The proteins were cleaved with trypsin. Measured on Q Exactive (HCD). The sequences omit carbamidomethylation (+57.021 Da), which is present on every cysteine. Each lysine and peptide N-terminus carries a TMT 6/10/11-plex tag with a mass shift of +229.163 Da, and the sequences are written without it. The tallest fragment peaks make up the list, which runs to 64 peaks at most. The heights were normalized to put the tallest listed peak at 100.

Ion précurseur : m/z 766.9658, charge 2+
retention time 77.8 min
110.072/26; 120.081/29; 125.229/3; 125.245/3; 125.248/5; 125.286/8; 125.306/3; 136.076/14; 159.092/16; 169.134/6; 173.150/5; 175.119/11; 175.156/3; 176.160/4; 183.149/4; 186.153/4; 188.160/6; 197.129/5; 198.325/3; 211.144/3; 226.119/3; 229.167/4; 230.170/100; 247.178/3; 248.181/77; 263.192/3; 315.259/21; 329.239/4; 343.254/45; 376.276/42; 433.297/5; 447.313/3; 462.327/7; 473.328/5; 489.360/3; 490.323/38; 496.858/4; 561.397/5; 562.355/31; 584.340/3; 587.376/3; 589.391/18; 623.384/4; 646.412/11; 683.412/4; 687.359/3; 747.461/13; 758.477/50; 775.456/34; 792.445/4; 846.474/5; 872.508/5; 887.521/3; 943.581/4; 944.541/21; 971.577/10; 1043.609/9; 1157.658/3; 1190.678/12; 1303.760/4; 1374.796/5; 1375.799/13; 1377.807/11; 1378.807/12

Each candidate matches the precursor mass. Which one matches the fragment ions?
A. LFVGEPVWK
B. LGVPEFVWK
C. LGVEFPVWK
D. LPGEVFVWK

Chosen: A (LFVGEPVWK). Per candidate, the matched b and y ions number 15 for A, 7 for B, 9 for C and 7 for D.

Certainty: 99%
Peak assignments:
120.081: imm. F
159.092: imm. W
169.134: int PV-CO
197.129: int PV
230.170: tag ion
315.259: a1
343.254: b1
376.276: y1
462.327: a2
490.323: b2
561.397: a3
562.355: y2
589.391: b3
646.412: b4
747.461: a5
758.477: y4
775.456: b5
872.508: b6
887.521: y5
943.581: a7
944.541: y6
971.577: b7
1043.609: y7
1157.658: b8
1190.678: y8